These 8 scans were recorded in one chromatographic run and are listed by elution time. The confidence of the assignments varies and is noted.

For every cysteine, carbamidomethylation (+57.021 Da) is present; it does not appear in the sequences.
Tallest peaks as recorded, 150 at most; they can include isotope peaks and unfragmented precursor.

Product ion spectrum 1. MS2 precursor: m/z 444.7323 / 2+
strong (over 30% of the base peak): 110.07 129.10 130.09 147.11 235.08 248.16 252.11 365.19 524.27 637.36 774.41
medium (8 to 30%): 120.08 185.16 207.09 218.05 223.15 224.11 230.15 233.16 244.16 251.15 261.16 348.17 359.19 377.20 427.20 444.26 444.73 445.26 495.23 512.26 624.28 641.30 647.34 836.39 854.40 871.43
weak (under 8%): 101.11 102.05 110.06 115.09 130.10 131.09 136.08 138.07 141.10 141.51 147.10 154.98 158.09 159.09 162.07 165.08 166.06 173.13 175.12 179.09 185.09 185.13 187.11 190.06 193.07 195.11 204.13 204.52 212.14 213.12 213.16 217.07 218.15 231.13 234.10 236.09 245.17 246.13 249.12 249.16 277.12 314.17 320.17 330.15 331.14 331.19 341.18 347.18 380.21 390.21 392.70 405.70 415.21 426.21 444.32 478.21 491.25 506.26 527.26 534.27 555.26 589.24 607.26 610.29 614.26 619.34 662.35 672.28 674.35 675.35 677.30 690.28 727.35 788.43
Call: no peptide assigned

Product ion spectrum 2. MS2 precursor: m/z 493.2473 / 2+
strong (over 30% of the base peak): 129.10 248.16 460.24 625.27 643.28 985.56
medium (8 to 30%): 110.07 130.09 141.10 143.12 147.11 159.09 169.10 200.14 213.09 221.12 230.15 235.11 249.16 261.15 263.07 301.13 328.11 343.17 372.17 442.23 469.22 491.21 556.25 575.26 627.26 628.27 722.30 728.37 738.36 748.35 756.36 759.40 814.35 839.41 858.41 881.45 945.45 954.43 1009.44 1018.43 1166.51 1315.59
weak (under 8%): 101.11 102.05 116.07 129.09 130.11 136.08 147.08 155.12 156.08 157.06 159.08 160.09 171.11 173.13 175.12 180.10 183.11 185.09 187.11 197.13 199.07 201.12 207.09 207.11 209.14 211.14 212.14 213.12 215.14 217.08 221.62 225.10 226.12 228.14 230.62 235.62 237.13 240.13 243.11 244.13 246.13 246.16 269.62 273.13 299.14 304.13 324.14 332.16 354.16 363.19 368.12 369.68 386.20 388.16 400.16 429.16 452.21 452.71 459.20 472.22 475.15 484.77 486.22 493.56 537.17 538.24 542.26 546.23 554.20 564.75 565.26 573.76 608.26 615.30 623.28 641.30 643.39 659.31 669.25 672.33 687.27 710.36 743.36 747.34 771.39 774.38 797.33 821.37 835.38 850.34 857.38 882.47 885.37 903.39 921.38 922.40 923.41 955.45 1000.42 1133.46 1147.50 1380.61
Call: unassigned

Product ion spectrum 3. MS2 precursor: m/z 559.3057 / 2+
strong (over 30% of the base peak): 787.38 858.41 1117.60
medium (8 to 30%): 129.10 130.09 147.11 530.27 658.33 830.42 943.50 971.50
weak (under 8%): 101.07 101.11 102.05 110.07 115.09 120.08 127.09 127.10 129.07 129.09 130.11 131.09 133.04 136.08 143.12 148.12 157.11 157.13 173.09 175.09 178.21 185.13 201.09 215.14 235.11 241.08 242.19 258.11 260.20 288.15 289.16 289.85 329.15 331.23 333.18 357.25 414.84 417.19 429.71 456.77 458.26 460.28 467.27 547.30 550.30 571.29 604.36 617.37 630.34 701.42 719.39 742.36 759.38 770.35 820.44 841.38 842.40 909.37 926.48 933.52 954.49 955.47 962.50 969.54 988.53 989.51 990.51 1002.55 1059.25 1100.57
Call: RMEIQEAIK
Probability correct: 0.99
Could also be: n/a
Molecular formula: C47H84N14O15S | Calculated mass: 1116.5961 Da | Precursor mass error: +0.6 ppm | Matched intensity: 89% | Residues the ladder does not order: R1-M2
Ions assigned: 147.11 (y1), 260.20 (y2), 331.23 (y3), 460.28 (y4), 701.42 (y6), 288.15 (b2), 417.19 (b3), 530.27 (b4), 658.33 (b5), 787.38 (b6), 858.41 (b7), 429.71 (b7^2+), 971.50 (b8), 129.10 (y1-H2O), 130.09 (y1-NH3), 242.19 (y2-H2O), 770.35 (b6-NH3), 841.38 (b7-NH3), 630.34 (a5), 759.38 (a6), 830.42 (a7), 943.50 (a8), 550.30 (prec-H2O^2+), 1117.60 (prec), 157.13 (internal-AI-CO), 173.09 (internal-EA-CO), 185.13 (internal-AI), 201.09 (internal-EA), 258.11 (internal-QE), 329.15 (internal-QEA), 101.07 (imm. Q), 101.11 (imm. K), 102.05 (imm. E), 130.11 (y1-H2O 13C), 131.09 (y1-NH3 13C), 148.12 (y1 13C)

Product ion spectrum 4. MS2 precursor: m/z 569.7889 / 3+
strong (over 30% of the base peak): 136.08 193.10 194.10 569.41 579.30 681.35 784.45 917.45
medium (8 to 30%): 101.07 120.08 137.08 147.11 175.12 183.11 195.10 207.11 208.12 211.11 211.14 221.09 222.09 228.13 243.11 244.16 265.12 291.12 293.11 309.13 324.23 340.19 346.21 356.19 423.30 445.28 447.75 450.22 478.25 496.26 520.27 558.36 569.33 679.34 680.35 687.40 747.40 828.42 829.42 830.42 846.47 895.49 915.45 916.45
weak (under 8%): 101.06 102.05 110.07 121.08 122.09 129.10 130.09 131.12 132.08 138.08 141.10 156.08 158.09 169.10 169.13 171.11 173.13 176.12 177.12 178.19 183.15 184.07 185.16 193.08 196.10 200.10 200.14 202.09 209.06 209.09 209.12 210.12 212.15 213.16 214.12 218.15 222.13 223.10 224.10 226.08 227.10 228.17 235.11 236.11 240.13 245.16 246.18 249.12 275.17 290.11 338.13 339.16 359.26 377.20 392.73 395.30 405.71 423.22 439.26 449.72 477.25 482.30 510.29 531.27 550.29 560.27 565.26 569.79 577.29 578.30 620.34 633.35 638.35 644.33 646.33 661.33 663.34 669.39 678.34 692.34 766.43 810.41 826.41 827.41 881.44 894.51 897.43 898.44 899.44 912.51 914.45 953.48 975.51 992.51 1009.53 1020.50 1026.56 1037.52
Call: unidentified

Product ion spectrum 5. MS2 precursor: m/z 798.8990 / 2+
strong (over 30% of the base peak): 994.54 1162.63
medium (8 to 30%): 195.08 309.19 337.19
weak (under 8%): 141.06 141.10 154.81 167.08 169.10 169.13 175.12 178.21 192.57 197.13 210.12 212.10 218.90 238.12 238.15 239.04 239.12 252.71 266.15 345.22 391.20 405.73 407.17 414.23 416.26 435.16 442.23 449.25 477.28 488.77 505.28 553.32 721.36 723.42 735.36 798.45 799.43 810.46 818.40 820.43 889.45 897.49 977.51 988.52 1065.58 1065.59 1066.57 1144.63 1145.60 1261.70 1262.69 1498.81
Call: unknown

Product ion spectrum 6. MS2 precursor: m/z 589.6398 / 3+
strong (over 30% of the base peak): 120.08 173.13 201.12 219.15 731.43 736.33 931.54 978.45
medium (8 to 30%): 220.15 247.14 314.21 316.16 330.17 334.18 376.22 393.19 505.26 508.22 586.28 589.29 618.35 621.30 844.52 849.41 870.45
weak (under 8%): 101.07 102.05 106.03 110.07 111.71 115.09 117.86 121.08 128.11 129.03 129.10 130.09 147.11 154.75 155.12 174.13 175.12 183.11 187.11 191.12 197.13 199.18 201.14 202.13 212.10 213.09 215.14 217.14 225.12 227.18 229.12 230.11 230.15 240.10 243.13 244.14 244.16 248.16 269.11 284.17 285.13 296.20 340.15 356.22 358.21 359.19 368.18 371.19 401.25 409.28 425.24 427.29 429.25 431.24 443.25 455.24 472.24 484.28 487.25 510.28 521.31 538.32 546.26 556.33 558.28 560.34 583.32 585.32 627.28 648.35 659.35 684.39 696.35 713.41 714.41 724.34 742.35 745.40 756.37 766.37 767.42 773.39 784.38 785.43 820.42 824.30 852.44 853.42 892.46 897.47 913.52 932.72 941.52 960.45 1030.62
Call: AFVHMPTLPNLDFHK
Probability correct: 0.90
Could also be: n/a
Molecular formula: C83H123N21O20S | Calculated mass: 1765.8974 Da | Precursor mass error: +0.1 ppm | Matched intensity: 15% | Residues the ladder does not order: A1-H4, P6-T7
Ions assigned: 147.11 (y1), 284.17 (y2), 431.24 (y3), 546.26 (y4), 659.35 (y5), 773.39 (y6), 870.45 (y7), 455.24 (b4), 586.28 (b5), 784.38 (b7), 897.47 (b8), 129.10 (y1-H2O), 130.09 (y1-NH3), 756.37 (y6-NH3), 852.44 (y7-H2O), 853.42 (y7-NH3), 766.37 (b7-H2O), 191.12 (a2), 558.28 (a5), 110.07 (imm. H), 120.08 (imm. F), 121.08 (imm. F 13C)

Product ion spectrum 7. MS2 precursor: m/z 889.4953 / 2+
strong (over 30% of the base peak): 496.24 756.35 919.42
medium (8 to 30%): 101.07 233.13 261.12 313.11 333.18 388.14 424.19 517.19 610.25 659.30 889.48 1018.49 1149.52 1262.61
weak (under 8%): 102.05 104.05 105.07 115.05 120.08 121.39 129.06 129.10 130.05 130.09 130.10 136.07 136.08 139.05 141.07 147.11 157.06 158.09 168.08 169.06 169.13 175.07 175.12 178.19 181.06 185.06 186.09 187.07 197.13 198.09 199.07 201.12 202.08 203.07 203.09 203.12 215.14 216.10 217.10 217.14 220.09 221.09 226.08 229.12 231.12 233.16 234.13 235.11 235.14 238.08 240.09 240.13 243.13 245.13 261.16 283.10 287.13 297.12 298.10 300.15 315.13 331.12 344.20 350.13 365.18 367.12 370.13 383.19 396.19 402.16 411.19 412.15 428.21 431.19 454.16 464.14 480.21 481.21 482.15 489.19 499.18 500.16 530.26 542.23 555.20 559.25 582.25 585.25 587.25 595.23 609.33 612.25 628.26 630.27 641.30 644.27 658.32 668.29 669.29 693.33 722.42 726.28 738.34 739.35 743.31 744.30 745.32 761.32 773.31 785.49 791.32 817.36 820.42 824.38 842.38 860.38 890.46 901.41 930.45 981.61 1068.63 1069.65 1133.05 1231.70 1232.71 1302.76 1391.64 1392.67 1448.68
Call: FLTNAYSPVQQGVIIK
Probability correct: 0.45
Could also be: n/a
Ions assigned: 147.11 (y1), 785.49 (y7), 981.61 (y9), 1068.63 (y10), 1231.70 (y11), 1302.76 (y12), 261.16 (b2), 129.10 (y1-H2O), 130.09 (y1-NH3), 344.20 (b3-H2O), 530.26 (b5-NH3), 693.33 (b6-NH3), 233.16 (a2), 101.07 (imm. Q), 120.08 (imm. F), 136.08 (imm. Y)
Likely also present: DSQGELMVYPYYGEK [z=2] - 203.07 (b2), 331.12 (b3), 333.18 (y3), 388.14 (b4), 496.24 (y4), 517.19 (b5), 630.27 (b6), 659.30 (y5), 756.35 (y6), 860.38 (b8), 919.42 (y7), 1018.49 (y8), 1149.52 (y9), 1262.61 (y10), 1391.64 (y11)

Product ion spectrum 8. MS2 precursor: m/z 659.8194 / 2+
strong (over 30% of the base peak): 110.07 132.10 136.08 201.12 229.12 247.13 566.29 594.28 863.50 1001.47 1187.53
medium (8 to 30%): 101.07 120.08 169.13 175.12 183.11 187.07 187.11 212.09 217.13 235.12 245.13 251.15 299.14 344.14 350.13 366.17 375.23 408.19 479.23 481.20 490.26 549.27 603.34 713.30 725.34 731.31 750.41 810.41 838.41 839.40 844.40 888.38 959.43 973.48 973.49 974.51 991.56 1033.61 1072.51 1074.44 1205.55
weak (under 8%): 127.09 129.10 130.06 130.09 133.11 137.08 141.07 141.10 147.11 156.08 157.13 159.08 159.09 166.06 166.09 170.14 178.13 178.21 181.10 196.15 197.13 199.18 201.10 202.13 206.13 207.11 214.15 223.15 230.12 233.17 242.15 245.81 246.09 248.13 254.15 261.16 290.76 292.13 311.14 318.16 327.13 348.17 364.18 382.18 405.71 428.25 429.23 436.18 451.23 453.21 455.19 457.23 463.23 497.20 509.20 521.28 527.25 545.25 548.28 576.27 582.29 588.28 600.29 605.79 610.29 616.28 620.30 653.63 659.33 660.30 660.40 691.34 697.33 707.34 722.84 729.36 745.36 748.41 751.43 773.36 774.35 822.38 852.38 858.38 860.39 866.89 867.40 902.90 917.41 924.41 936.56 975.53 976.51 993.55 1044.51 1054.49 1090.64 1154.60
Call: unidentified

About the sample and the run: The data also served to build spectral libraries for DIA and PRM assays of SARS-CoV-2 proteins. Proteolysis was carried out with trypsin. Acquisition was done on Orbitrap Fusion Lumos.